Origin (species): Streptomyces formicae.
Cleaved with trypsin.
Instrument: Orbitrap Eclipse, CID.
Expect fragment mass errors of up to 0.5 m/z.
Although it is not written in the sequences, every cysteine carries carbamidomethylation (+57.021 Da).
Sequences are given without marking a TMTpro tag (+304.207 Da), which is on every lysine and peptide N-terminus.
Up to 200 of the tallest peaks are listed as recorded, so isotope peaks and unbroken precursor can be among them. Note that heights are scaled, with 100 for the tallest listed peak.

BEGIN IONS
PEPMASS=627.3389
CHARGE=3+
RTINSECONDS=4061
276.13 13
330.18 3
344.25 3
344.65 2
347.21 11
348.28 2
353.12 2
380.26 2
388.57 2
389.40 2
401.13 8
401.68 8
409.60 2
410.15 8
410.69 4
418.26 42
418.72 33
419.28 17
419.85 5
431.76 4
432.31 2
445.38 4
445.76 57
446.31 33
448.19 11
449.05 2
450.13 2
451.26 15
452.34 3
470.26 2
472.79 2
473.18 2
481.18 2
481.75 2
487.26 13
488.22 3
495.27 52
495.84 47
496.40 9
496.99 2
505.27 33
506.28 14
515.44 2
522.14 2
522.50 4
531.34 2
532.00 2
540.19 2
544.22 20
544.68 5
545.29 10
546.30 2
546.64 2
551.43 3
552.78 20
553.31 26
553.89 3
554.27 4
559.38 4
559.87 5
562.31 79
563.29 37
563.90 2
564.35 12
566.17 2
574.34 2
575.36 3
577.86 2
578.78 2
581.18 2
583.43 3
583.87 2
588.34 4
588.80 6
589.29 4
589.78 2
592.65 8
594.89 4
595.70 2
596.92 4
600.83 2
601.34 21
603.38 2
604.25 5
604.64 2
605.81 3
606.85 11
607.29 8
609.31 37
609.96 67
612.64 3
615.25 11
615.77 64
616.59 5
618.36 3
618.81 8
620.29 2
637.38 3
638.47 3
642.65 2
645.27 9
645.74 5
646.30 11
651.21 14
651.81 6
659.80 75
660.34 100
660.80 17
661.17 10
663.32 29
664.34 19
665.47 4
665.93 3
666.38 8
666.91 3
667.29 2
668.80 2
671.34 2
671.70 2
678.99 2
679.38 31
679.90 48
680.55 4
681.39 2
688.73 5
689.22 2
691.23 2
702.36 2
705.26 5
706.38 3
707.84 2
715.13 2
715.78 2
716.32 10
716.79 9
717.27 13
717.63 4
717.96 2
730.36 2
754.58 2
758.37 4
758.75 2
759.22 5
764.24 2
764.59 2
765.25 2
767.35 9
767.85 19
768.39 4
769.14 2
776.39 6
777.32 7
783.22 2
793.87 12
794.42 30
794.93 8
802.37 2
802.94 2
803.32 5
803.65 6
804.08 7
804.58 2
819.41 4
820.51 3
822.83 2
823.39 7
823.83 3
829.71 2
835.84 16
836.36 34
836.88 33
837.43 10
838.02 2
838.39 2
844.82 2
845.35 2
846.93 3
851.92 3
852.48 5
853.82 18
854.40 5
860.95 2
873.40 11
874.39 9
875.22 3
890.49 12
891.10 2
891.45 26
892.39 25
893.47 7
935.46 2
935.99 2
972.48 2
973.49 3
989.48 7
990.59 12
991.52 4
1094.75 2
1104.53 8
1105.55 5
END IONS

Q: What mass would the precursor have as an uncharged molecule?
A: Applying (m/z − 1.00728) × 3 yields 1878.995 Da.

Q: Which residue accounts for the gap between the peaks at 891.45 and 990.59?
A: The spacing comes out at 99.14. That corresponds to valine (V), residue mass 99.07.

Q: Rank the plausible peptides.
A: ADLTNAVDLTGGTATR [99%]

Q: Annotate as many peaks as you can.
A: 276.13 is y2; 347.21 is y3; 448.19 is y4; 505.27 is y5; 562.31 is y6; 663.32 is y7; 776.39 is y8; 891.45 is y9; 446.31 is y9++; 990.59 is y10; 495.84 is y10++; 819.41 is b5; 890.49 is b6; 989.48 is b7; 1104.53 is b8; 552.78 is b8++; 609.31 is b9++; 660.34 is b10++; 717.27 is b12++; 767.35 is b13++; 853.82 is b15++; 645.27 is y7-H2O; 646.30 is y7-NH3; 679.38 is b11-H2O++; 873.40 is b6-NH3 or y9-H2O; 449.05 is y4 13C; 506.28 is y5 13C; 563.29 is y6 13C; 991.52 is y10 13C; 1105.55 is b8 13C

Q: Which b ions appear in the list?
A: b5, b6, b7, b8, b9, b10, b12, b13 and b15.

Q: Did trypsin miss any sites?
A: Zero missed sites.

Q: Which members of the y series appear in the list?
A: y2, y3, y4, y5, y6, y7, y8, y9 and y10.